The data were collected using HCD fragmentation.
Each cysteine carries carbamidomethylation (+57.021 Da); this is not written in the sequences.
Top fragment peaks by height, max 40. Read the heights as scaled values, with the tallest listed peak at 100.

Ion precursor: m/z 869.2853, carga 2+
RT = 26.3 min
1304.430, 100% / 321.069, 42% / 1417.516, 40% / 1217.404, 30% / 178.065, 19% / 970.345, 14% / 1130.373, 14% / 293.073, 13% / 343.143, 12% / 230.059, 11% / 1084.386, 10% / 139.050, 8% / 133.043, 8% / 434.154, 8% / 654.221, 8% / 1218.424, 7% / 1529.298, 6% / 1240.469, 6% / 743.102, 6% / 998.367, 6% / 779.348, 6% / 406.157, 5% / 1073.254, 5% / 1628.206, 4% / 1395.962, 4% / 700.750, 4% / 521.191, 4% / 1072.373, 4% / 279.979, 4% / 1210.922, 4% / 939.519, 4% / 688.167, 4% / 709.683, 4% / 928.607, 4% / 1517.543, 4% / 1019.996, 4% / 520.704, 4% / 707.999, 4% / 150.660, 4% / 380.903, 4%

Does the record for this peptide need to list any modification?
No modification to report.

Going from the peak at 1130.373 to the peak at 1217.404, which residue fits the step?
Peak-to-peak difference 87.031; matches serine (S), residue mass 87.032.

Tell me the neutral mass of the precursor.
The value is 1736.556 Da, the product of (m/z − 1.00728) and 2.

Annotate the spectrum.
970.35: y7, 1130.37: y8 +C, 1217.40: y9 +S, 1304.43: y10 +S, 1417.52: y11 +I, 321.07: b2 +CC, 434.15: b3 +I, 521.19: b4 +S, 1084.39: b8, 700.75: y11-NH3++, 133.04: a1, 293.07: a2, 406.16: a3

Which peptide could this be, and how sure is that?
CCISSCCRPSCCM
Conf.: 90%

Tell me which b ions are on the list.
b2, b3, b4 and b8.

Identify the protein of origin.
Keratin-associated protein 4-7 (KRTAP4-7, Q9BYR0), residues 79 to 91.

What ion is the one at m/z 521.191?
The peak at m/z 521.191 is assigned to b4, which represents the first 4 residues (CCIS), charge 1+.